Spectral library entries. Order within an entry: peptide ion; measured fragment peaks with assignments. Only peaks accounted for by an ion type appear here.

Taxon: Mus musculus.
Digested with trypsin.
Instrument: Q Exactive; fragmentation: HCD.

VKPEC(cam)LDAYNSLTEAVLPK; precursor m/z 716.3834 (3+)
226.156 10 y2-H2O
228.172 20 b2
244.166 100 y2
302.135 13 int(TEA)
357.250 27 y3
387.133 10 int(PEC(cam))
401.204 14 int(TEAV)
456.318 10 y4
527.359 22 y5
615.244 28 int(PEC(cam)LD)
630.288 12 b11-H2O^2
656.398 23 y6
686.282 14 int(PEC(cam)LDA)
757.450 89 y7
870.528 21 y8
913.445 42 b8
957.567 30 y9
1071.596 17 y10
1076.509 18 b9
1259.563 15 b11-H2O
Estimated confidence: 99%